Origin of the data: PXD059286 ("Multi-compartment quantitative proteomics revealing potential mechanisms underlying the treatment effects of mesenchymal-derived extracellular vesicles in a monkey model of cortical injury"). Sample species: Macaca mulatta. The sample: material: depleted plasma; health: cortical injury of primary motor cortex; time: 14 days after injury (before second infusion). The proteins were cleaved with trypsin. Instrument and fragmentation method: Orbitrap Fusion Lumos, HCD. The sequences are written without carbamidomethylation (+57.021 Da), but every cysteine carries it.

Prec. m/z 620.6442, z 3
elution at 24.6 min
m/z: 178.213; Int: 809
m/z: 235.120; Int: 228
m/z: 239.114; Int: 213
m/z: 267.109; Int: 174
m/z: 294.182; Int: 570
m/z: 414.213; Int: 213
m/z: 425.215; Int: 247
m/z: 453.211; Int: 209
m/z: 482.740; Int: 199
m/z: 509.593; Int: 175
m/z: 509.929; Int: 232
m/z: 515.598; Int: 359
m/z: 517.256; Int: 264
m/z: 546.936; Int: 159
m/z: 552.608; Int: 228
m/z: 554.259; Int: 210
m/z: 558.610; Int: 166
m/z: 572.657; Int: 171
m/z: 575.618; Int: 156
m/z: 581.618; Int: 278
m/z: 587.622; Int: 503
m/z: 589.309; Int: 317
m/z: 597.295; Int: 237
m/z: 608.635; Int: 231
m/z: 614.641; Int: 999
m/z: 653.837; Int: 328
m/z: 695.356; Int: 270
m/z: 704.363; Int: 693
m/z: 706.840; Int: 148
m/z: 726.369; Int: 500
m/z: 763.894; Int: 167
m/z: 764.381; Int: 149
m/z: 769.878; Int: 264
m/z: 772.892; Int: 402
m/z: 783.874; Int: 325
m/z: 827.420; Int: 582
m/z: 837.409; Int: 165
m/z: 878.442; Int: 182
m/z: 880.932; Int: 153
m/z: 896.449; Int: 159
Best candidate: VSEHTLGTAHTHSAHFK (0.99)
Modifications: none | Elemental formula: C81H122N26O25 | Mass error: +1.8 ppm | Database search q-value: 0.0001 | Measured neutral mass: 1858.911 Da
Peaks accounted for:
239.114,internal HT
267.109,internal EH
294.182,y(2)
414.213,y(7)++
425.215,a(4)
453.211,b(4)
482.740,y(8)++
515.598,y(14)+++
517.256,b(10)++
554.259,b(5)
558.610,y(15)+++
587.622,y(16)+++
589.309,y(5)
597.295,y(11)++
614.641,precursor-H2O+++
653.837,y(12)++
695.356,y(13)-H2O++
704.363,y(13)++
726.369,y(6)
763.894,y(14)-H2O++
764.381,y(14)-NH3++
772.892,y(14)++
783.874,b(15)++
827.420,y(7)
837.409,y(15)++
878.442,b(9)-H2O
880.932,y(16)++
896.449,b(9)